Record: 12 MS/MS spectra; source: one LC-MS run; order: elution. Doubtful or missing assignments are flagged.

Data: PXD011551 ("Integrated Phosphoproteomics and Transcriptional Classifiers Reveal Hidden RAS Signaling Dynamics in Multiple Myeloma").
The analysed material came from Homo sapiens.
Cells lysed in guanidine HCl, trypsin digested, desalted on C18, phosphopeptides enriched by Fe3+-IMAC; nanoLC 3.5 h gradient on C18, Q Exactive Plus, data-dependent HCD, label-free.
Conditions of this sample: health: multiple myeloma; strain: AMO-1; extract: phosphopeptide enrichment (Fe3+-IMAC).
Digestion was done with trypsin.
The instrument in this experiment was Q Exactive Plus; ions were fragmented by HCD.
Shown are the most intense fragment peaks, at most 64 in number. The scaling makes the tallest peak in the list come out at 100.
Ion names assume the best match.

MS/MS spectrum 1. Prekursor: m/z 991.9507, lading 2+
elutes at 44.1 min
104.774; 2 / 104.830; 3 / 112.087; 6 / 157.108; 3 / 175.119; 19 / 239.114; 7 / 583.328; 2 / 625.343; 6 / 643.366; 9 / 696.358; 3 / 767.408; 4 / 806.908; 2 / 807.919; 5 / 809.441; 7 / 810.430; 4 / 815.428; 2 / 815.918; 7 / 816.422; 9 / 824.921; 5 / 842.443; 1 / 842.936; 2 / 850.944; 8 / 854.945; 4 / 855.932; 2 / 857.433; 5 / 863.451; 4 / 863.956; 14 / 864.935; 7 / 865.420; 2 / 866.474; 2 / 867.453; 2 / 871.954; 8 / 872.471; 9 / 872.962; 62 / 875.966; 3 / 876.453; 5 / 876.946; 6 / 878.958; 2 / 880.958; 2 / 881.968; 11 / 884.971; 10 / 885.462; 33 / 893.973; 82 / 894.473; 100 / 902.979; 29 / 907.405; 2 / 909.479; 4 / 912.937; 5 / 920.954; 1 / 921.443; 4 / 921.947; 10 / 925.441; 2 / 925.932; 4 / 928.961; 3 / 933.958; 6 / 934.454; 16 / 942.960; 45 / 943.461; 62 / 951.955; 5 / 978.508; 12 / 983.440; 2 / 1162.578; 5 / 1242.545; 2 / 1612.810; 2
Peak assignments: 112.09 is R-NH3 immonium, 157.11 is y(1)-H2O, 175.12 is y(1), 239.11 is b(2), 625.34 is y(6)-H2O, 643.37 is y(6), 696.36 is b(7), 809.44 is y(8)-H3PO4, 907.41 is y(8), 909.48 is b(9), 942.96 is precursor-H3PO4++, 943.46 is precursor-H3PO4++ isotope, 978.51 is b(10)-H3PO4, 983.44 is precursor-NH3++, 1242.55 is b(12)-H3PO4
Proposed sequence: THTTALAGRS[+79.9663]PS[+79.9663]PASGRR [moderate] / THTTALAGRS[+79.9663]PSPAS[+79.9663]GRR [very weak]
Same sequence; the site is what is uncertain.

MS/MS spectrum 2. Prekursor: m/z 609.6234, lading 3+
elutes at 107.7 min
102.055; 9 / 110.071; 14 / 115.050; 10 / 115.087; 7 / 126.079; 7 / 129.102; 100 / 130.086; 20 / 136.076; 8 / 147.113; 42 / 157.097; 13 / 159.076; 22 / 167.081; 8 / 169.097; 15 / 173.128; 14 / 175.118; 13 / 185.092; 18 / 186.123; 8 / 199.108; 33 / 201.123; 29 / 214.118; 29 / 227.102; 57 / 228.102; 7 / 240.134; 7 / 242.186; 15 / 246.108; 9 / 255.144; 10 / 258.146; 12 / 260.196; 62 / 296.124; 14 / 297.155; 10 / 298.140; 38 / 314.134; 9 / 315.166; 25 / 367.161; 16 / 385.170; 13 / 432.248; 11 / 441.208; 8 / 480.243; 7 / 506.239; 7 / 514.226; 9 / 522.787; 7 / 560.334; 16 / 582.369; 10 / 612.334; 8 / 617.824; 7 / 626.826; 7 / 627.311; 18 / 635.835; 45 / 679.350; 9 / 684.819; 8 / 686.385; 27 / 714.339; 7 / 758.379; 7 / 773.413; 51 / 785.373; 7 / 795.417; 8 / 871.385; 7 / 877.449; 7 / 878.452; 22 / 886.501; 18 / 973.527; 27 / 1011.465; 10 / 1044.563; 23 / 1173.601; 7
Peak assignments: 102.06 is E immonium, 115.05 is b(2), 129.10 is y(1)-H2O, 130.09 is y(1)-NH3, 147.11 is y(1), 157.10 is internal GV, 159.08 is internal TG, 167.08 is internal SP-H2O, 173.13 is internal VT-CO, 185.09 is internal SP, 186.12 is a(3), 199.11 is internal PE-CO, 201.12 is internal VT, 214.12 is b(3), 227.10 is internal PE, 240.13 is internal GVT-H2O, 242.19 is y(2)-H2O, 246.11 is internal TGS, 258.15 is internal GVT, 260.20 is y(2), 296.12 is internal SPE-H2O, 297.16 is b(4)-H2O, 298.14 is internal PEA, 314.13 is internal SPE, 315.17 is b(4), 385.17 is internal SPEA, 432.25 is y(4), 441.21 is b(6)-H2O, 522.79 is y(11)-H3PO4++, 560.33 is y(5), 635.84 is y(13)-H3PO4++, 679.35 is y(14)-H3PO4++, 684.82 is y(13)++, 686.39 is y(7)-H3PO4, 758.38 is y(16)-H3PO4++, 773.41 is y(8)-H3PO4, 871.39 is y(8), 886.50 is y(9)-H3PO4, 973.53 is y(10)-H3PO4, 1044.56 is y(11)-H3PO4, 1173.60 is y(12)-H3PO4
Proposed sequence: GGVTGSPEASISGS[+79.9663]KGDLK [strong] / GGVTGSPEASIS[+79.9663]GSKGDLK [very weak]
Same sequence; the site is what is uncertain.
Mods: phosphorylation on S14
Backbone bonds with an ion: 9 of 18
Order not fixed by the main ion series: G5-S6, P7-I11, S12-S14, G16-D17

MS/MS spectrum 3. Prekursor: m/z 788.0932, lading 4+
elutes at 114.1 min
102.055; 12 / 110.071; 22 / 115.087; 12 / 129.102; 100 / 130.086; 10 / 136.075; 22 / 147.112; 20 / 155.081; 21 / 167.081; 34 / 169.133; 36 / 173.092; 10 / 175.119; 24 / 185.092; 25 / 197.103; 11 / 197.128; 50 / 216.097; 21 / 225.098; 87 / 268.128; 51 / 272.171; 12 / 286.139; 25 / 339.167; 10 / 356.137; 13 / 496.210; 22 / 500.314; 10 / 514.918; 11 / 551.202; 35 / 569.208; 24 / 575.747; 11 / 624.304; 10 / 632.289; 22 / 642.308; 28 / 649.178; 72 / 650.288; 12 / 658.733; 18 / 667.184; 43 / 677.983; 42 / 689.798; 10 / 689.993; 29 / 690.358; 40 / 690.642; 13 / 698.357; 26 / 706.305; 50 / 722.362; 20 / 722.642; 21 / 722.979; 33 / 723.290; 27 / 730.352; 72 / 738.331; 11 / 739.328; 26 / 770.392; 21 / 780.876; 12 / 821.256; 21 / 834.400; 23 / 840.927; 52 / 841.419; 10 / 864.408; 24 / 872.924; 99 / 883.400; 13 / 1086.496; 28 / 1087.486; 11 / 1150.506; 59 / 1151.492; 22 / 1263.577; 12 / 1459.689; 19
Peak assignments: 102.06 is E immonium, 110.07 is H immonium, 129.10 is y(1)-H2O, 130.09 is y(1)-NH3, 147.11 is y(1), 155.08 is internal PG, 167.08 is internal PS-H2O, 169.13 is internal PV-CO, 173.09 is internal TA, 185.09 is internal PS, 197.10 is a(2), 197.13 is internal PV, 216.10 is internal NT, 225.10 is b(2), 268.13 is internal PST-H2O, 286.14 is internal PST, 356.14 is b(3), 551.20 is b(12)-H2O++, 569.21 is b(6)-H3PO4, 575.75 is y(11)++, 632.29 is y(12)++, 642.31 is y(6)-CH4SO, 649.18 is b(6)-H2O, 658.73 is b(14)-H2O++, 667.18 is b(6), 698.36 is y(14)-CH4SO++, 706.31 is y(6), 723.29 is b(8)-H3PO4, 730.35 is y(14)++, 780.88 is y(15)++, 821.26 is b(8), 834.40 is y(7), 864.41 is y(17)-NH3++, 872.92 is y(17)++, 1086.50 is y(11)-CH4SO, 1150.51 is y(11), 1263.58 is y(12), 1459.69 is y(14)
Proposed sequence: SHMSGS[+79.9663]PGPGGSNTAPSTPVIGGSDKPGM[+15.9949]EEK [weak] / SHMS[+79.9663]GSPGPGGSNTAPSTPVIGGSDKPGM[+15.9949]EEK [weak]
Same sequence; the site is what is uncertain.

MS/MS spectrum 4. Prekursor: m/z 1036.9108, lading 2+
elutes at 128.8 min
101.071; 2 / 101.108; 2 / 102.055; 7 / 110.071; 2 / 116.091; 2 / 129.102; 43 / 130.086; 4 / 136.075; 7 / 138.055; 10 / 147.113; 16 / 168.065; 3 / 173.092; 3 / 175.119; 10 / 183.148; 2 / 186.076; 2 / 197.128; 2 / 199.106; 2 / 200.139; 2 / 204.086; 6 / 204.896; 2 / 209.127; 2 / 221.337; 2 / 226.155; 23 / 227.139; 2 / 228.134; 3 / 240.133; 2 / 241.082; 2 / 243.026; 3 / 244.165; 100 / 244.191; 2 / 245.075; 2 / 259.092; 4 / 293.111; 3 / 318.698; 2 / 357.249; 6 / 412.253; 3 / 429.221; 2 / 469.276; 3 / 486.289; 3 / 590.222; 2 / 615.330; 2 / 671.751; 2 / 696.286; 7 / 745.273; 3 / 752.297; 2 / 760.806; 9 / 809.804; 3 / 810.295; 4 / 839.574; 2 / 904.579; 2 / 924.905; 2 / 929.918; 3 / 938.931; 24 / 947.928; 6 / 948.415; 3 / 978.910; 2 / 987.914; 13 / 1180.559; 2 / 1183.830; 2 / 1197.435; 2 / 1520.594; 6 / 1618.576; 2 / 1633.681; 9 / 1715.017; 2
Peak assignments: 101.11 is K immonium, 102.06 is E immonium, 129.10 is y(1)-H2O, 130.09 is y(1)-NH3, 136.08 is Y immonium, 147.11 is y(1), 173.09 is b(2), 226.16 is y(2)-H2O, 227.14 is y(2)-NH3, 241.08 is internal EE-H2O, 244.17 is y(2), 259.09 is internal EE, 293.11 is internal EY, 357.25 is y(3), 486.29 is y(4), 615.33 is y(5), 745.27 is b(13)-H3PO4++, 809.80 is b(14)-H3PO4++, 987.91 is precursor-H3PO4++, 1197.44 is b(11)-H3PO4, 1618.58 is b(14)-H3PO4
Proposed sequence: TAS[+79.9663]ETRSEGS[+79.9663]EYEEIPK [very weak] / TASETRS[+79.9663]EGS[+79.9663]EYEEIPK [very weak] / TAS[+79.9663]ETRS[+79.9663]EGSEYEEIPK [very weak] / TASET[+79.9663]RSEGS[+79.9663]EYEEIPK [very weak]
Same sequence; the site is what is uncertain.

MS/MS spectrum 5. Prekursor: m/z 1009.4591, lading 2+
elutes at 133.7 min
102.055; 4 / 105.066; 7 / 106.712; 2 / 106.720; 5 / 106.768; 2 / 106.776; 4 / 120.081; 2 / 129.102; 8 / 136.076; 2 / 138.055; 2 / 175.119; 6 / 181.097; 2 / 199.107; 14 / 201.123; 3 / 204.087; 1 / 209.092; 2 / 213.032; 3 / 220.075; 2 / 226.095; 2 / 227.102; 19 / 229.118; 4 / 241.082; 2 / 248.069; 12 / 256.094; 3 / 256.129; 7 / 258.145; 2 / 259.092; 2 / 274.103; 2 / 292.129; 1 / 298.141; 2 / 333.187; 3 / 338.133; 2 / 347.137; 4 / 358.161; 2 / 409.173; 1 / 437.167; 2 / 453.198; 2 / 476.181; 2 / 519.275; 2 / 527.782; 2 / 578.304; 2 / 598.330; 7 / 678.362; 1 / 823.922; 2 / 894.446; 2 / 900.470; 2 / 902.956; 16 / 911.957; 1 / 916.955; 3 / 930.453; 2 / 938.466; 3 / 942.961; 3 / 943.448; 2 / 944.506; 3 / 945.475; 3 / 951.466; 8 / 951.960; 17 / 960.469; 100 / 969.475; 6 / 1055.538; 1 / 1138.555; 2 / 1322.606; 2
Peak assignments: 136.08 is Y immonium, 175.12 is y(1), 201.12 is internal SI, 256.09 is b(3)-H2O, 274.10 is b(3), 292.13 is internal YQ, 333.19 is y(3), 409.17 is a(4), 437.17 is b(4), 527.78 is y(9)-H3PO4++, 578.30 is y(10)-H3PO4++, 598.33 is y(6)-H3PO4, 678.36 is y(12)-H3PO4++, 823.92 is y(14)-H3PO4++, 902.96 is y(16)-H3PO4++, 960.47 is precursor-H3PO4++, 1322.61 is b(11)
Proposed sequence: DSAYQSITHYRPVS[+79.9663]ASR [strong] / DSAYQSITHYRPVSAS[+79.9663]R [very weak]
Same sequence; the site is what is uncertain.
Mods: phosphorylation on S14
Backbone bonds with an ion: 5 of 16
Order not fixed by the main ion series: D1-A3, Q5-R11, P12-S14, A15-S16

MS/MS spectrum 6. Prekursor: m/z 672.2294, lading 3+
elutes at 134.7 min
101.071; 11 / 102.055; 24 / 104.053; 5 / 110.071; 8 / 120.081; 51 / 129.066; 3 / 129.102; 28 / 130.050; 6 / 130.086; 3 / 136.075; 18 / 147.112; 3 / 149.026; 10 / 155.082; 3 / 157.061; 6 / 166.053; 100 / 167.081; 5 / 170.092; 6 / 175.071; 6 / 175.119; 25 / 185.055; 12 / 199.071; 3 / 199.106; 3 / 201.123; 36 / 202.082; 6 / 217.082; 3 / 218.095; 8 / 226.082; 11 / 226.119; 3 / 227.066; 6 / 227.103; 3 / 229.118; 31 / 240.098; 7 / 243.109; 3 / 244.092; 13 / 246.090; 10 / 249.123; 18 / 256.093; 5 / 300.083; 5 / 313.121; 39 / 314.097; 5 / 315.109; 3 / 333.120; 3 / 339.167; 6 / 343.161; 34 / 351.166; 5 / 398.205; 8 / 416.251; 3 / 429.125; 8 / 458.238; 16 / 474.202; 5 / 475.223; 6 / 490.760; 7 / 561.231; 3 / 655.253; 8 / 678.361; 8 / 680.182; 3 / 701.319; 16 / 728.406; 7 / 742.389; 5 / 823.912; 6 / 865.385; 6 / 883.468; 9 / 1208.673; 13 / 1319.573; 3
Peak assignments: 101.07 is Q immonium, 102.06 is E immonium, 104.05 is M immonium, 120.08 is F immonium, 157.06 is internal SS-H2O, 166.05 is y(1), 175.07 is internal SS, 201.12 is a(2), 202.08 is internal SN, 218.10 is internal NM-CO, 226.08 is internal EN-H2O, 229.12 is b(2), 243.11 is internal NQ, 244.09 is internal EN, 246.09 is internal NM, 249.12 is y(2)-CH4SO, 313.12 is y(2), 315.11 is internal NMS-H2O, 333.12 is internal NMS, 343.16 is b(3), 474.20 is b(4), 561.23 is b(5)
Proposed sequence: VENMSSNQDGNDS[+79.9663]DEFM[+15.9949] [moderate] / VENMSS[+79.9663]NQDGNDSDEFM[+15.9949] [very weak]
Same sequence; the site is what is uncertain.

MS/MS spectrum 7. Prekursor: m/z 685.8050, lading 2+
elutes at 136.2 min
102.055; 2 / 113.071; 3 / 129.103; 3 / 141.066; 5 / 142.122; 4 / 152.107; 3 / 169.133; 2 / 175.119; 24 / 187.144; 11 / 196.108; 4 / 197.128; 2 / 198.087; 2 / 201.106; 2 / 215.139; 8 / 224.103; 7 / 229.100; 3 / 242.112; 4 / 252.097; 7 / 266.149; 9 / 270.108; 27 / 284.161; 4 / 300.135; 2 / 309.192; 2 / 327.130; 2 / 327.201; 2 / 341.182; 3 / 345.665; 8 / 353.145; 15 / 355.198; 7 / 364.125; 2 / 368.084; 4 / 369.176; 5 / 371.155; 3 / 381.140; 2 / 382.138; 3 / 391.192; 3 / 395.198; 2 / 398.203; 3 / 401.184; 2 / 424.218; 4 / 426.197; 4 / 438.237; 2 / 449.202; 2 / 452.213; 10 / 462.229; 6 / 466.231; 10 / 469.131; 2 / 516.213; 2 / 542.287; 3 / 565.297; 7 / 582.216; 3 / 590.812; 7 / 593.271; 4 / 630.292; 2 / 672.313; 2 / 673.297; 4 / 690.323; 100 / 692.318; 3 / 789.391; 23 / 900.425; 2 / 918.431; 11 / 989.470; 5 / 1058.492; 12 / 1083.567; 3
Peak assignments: 102.06 is E immonium, 175.12 is y(1), 187.14 is a(2), 197.13 is b(2)-H2O, 201.11 is internal PM-CO, 215.14 is b(2), 229.10 is internal PM, 284.16 is b(3)-H3PO4, 300.14 is internal PMA, 345.67 is y(6)++, 355.20 is b(4)-H3PO4, 364.13 is b(3)-H2O, 368.08 is internal S[+79.9663]AE, 382.14 is b(3), 391.19 is y(3), 395.20 is y(7)++, 401.18 is internal PMAT, 462.23 is y(4), 469.13 is internal TS[+79.9663]AE, 516.21 is internal PMATD, 582.22 is b(5), 593.27 is y(5), 672.31 is y(6)-H2O, 673.30 is y(6)-NH3, 690.32 is y(6), 789.39 is y(7), 900.43 is y(8)-H2O, 918.43 is y(8), 989.47 is y(9), 1058.49 is y(10)-H3PO4
Proposed sequence: LTS[+79.9663]AEVPMATDR [very strong]
Mods: phosphorylation on S3
Backbone bonds with an ion: 9 of 11
Order not fixed by the main ion series: L1-T2, T10-D11

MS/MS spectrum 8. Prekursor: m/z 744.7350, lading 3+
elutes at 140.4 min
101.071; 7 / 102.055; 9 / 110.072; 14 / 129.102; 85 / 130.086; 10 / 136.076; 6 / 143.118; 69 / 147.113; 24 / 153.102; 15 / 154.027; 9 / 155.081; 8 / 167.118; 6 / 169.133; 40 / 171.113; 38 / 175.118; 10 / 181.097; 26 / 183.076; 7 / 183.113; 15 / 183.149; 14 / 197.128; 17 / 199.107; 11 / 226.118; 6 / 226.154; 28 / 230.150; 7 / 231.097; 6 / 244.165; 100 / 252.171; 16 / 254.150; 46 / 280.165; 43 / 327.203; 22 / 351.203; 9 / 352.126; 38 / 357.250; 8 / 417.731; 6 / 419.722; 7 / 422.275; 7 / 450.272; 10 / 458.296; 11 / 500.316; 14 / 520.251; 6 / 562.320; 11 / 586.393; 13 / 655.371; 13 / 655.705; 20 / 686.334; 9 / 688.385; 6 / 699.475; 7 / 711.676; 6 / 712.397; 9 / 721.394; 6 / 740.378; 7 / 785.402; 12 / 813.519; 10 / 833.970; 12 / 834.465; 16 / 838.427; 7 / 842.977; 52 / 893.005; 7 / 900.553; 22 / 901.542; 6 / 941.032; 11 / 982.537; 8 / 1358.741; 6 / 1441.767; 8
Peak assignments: 102.06 is E immonium, 129.10 is y(1)-H2O, 130.09 is y(1)-NH3, 143.12 is a(2), 147.11 is y(1), 153.10 is b(2)-H2O, 169.13 is internal PV-CO, 171.11 is b(2), 181.10 is internal PT-H2O, 197.13 is internal PV, 199.11 is internal PT, 226.15 is y(2)-H2O, 230.15 is internal TK, 231.10 is internal TE, 244.17 is y(2), 254.15 is b(3)-H3PO4, 327.20 is internal PTK, 351.20 is b(4)-H3PO4, 352.13 is b(3), 357.25 is y(3), 450.27 is b(5)-H3PO4, 458.30 is y(4), 500.32 is y(9)++, 586.39 is y(5), 686.33 is internal PTKTEE, 699.48 is y(6), 813.52 is y(7), 833.97 is y(15)-H2O++, 834.47 is y(15)-NH3++, 842.98 is y(15)++, 900.55 is y(8), 941.03 is y(17)++, 1358.74 is y(12)
Proposed sequence: AVT[+79.9663]PVPTKTEEVSNLKTLPK [very strong]
Mods: phosphorylation on T3
Backbone bonds with an ion: 13 of 19
Order not fixed by the main ion series: A1-V2, P4-V5, P6-K8, T9-E11

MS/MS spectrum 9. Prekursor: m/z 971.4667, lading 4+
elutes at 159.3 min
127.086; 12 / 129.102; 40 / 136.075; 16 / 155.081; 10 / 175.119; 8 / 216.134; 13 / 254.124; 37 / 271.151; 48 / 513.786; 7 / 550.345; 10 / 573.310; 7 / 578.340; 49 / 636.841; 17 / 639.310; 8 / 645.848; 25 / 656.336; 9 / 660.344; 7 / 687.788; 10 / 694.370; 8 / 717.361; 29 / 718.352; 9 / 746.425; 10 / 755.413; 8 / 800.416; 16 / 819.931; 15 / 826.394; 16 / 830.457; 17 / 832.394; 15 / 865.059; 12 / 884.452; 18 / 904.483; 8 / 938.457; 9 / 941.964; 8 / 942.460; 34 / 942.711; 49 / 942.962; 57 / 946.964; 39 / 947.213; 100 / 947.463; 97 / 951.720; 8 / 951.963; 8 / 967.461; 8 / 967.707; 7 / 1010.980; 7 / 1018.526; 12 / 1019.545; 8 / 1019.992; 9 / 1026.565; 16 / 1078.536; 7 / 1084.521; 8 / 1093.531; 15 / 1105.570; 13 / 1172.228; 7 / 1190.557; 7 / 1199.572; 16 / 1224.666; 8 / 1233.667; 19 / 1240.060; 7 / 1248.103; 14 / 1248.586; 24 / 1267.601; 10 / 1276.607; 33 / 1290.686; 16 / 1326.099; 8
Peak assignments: 127.09 is internal GP-CO, 155.08 is internal GP, 175.12 is y(1), 216.13 is internal SK, 254.12 is b(2)-NH3, 271.15 is b(2), 513.79 is y(12)++, 550.35 is a(5), 573.31 is y(7), 578.34 is b(5), 636.84 is b(13)-H2O++, 645.85 is b(13)++, 660.34 is y(8), 694.37 is b(14)++, 717.36 is y(9), 746.43 is b(7), 755.41 is y(16)++, 800.42 is b(16)++, 819.93 is y(17)++, 865.06 is y(25)+++, 884.45 is y(18)++, 941.96 is y(19)++, 946.96 is precursor-H3PO4++++, 947.21 is precursor-H3PO4++++ isotope, 947.46 is precursor-H3PO4++++ 2nd isotope, 951.96 is b(19)-H3PO4++, 1019.99 is y(21)-H3PO4++, 1026.57 is y(12), 1093.53 is y(22)-H3PO4++, 1105.57 is b(11), 1199.57 is y(24)-H3PO4++, 1224.67 is y(14), 1233.67 is b(12), 1248.10 is y(25)-H3PO4++, 1276.61 is y(26)-H3PO4++, 1290.69 is b(13)
Proposed sequence: NRPPLPAGTNSKGPPDFSS[+79.9663]DEEREPTPVLGSGAAAAGR [moderate] / NRPPLPAGTNSKGPPDFS[+79.9663]SDEEREPTPVLGSGAAAAGR [very weak]
Same sequence; the site is what is uncertain.

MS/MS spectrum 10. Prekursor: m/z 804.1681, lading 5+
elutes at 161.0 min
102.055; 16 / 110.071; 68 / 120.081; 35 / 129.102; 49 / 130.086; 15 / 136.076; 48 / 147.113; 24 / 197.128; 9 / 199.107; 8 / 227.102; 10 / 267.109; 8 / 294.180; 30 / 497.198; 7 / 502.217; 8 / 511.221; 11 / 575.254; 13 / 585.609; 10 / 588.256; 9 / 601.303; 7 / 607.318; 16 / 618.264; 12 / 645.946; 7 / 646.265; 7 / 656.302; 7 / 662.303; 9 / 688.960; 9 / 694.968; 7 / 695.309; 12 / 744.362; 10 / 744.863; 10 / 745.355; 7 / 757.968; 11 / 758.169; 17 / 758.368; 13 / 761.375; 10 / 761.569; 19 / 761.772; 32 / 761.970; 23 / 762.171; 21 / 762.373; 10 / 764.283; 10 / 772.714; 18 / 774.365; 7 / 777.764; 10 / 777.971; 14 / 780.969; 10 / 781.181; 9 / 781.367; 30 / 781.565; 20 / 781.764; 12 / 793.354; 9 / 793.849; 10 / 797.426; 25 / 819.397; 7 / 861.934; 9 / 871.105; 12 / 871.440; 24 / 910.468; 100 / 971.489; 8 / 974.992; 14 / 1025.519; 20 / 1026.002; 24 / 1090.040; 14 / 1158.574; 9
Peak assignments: 102.06 is E immonium, 110.07 is H immonium, 120.08 is F immonium, 129.10 is y(1)-H2O, 130.09 is y(1)-NH3, 136.08 is Y immonium, 147.11 is y(1), 197.13 is internal PV, 199.11 is internal EP-CO, 227.10 is internal EP, 267.11 is internal HE, 294.18 is y(2), 497.20 is internal HETE, 601.30 is y(5), 607.32 is y(17)+++, 772.71 is y(21)+++, 797.43 is y(15)++, 861.93 is y(16)++, 871.11 is y(24)+++, 871.44 is y(24)+++ isotope, 910.47 is y(17)++, 974.99 is y(18)++, 1025.52 is y(19)++, 1090.04 is y(20)++, 1158.57 is y(21)++
Proposed sequence: QDSNRS[+79.9663]EKEAT[+79.9663]PVVHETEPESGSQPRPAVLSGYFK [weak] / QDS[+79.9663]NRSEKEAT[+79.9663]PVVHETEPESGSQPRPAVLSGYFK [very weak] / QDS[+79.9663]NRS[+79.9663]EKEATPVVHETEPESGSQPRPAVLSGYFK [very weak]
Same sequence; the site is what is uncertain.

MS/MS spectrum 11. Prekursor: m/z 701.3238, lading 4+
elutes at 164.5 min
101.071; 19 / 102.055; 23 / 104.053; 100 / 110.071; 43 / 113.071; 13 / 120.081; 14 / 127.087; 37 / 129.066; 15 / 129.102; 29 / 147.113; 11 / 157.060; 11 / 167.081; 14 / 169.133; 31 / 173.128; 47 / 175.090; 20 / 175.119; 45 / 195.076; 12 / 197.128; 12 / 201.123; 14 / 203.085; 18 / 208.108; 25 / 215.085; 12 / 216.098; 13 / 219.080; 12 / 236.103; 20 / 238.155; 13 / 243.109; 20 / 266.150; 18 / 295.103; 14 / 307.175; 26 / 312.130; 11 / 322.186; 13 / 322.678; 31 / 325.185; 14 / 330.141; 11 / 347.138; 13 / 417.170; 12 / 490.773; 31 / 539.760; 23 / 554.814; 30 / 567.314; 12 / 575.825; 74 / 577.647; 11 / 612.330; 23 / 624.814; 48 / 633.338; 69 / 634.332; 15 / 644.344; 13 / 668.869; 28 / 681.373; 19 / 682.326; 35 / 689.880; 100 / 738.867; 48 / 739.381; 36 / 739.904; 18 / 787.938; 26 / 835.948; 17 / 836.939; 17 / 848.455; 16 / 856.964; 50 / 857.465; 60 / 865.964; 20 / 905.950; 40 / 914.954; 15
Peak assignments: 101.07 is a(2), 102.06 is E immonium, 104.05 is M immonium, 129.07 is b(2), 169.13 is internal PV-CO, 173.13 is internal SI-CO, 175.12 is y(1), 197.13 is internal PV, 201.12 is internal SI, 216.10 is internal QS, 219.08 is internal MS, 243.11 is internal NQ, 312.13 is internal SNQ-H2O, 322.68 is y(5)++, 330.14 is internal SNQ, 347.14 is b(4), 417.17 is internal SSNQ, 490.77 is y(8)-H3PO4++, 539.76 is y(8)++, 575.83 is y(10)-H3PO4++, 624.81 is y(10)++, 633.34 is y(11)-H3PO4++, 644.34 is y(5), 682.33 is y(11)++, 689.88 is y(12)-H3PO4++, 738.87 is y(12)++, 787.94 is y(14)-H3PO4++, 836.94 is y(14)++, 914.95 is y(16)-H3PO4++
Proposed sequence: AGMSSNQSISS[+79.9663]PVLDAVPRT[+79.9663]PSRER [moderate] / AGMSSNQSIS[+79.9663]SPVLDAVPRT[+79.9663]PSRER [very weak]
Same sequence; the site is what is uncertain.

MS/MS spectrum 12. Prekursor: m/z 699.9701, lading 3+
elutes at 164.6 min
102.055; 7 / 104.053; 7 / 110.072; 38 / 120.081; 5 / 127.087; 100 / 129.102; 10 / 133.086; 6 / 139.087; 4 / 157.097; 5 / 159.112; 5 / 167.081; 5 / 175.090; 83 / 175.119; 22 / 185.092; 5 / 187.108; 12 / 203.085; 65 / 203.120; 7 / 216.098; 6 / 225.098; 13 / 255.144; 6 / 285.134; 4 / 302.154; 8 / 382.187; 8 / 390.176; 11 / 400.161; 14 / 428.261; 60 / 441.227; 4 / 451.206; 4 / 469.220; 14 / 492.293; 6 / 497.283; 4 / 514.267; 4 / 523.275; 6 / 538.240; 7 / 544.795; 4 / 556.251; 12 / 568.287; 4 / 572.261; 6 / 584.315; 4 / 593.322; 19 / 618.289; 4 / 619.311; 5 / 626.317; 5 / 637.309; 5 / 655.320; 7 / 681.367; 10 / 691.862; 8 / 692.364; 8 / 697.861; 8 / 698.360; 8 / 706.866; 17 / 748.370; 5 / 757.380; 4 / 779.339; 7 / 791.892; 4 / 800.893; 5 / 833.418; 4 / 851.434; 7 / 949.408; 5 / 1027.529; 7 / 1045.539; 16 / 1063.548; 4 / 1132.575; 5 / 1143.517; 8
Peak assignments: 104.05 is M immonium, 110.07 is H immonium, 120.08 is F immonium, 129.10 is internal GV-CO, 157.10 is internal GV, 159.11 is internal VS-CO, 167.08 is internal SP-H2O, 175.09 is a(2), 175.12 is y(1), 185.09 is internal SP, 187.11 is internal VS, 203.09 is b(2), 225.10 is internal HS, 285.13 is internal FH, 302.15 is b(3), 382.19 is internal PFH, 390.18 is y(7)++, 428.26 is y(4), 469.22 is internal SPFH, 497.28 is y(5)-H3PO4, 572.26 is y(11)-H3PO4++, 584.32 is y(6)-H3PO4, 681.37 is y(7)-H3PO4, 779.34 is y(7), 949.41 is y(9)-H3PO4, 1143.52 is y(11)-H3PO4
Proposed sequence: AMVSPFHSPPST[+79.9663]PSS[+79.9663]PGVR [weak] / AMVSPFHSPPS[+79.9663]TPSS[+79.9663]PGVR [very weak] / AMVSPFHS[+79.9663]PPSTPSS[+79.9663]PGVR [very weak] / AMVSPFHSPPST[+79.9663]PS[+79.9663]SPGVR [very weak]
Same sequence; the site is what is uncertain.